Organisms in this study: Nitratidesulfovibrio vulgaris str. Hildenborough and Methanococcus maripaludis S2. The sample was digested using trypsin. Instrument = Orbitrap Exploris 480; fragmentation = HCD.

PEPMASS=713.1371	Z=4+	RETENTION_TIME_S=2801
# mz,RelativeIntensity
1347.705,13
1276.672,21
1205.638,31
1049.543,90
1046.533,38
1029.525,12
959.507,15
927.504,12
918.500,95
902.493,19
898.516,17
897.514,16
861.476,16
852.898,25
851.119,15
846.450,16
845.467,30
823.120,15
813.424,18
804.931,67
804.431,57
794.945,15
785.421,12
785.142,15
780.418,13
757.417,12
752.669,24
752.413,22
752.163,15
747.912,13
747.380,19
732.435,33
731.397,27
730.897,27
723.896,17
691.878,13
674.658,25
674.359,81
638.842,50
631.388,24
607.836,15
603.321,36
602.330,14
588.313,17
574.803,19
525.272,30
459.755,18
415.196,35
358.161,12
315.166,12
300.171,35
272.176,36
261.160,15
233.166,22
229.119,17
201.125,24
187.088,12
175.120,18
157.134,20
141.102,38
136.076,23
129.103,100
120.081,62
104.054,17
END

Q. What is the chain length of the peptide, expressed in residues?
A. Residue count: 26.

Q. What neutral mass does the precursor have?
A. The calculation (m/z − 1.00728) × 4 returns 2848.519 Da.

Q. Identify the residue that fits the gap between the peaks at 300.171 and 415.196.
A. The residue matching the gap of 115.025 is aspartate (D), residue mass 115.027.

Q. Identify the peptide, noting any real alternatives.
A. {"LWDIEFKNPVFLAAGVMGETGSALKR": 0.99}

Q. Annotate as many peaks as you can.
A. 175.120 y1, 631.388 y6, 732.435 y7, 861.476 y8, 918.500 y9, 459.755 y9^2+, 1049.543 y10, 525.272 y10^2+, 574.803 y11^2+, 1205.638 y12, 603.321 y12^2+, 1276.672 y13, 638.842 y13^2+, 1347.705 y14, 674.359 y14^2+, 730.897 y15^2+, 804.431 y16^2+, 902.493 y18^2+, 959.507 y19^2+, 300.171 b2, 415.196 b3, 1046.533 b8, 845.467 y17-17^2+, 272.176 a2, 201.125 internal DI-28, 229.119 internal DI, 233.166 internal FL-28, 261.160 internal FL, 358.161 internal DIE, 104.054 imm(M), 120.081 imm(F), 731.397 y15^2+ M+1, 804.931 y16^2+ M+1

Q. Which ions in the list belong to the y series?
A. y1, y6, y7, y8, y9, y10, y11, y12, y13, y14, y15, y16, y18 and y19.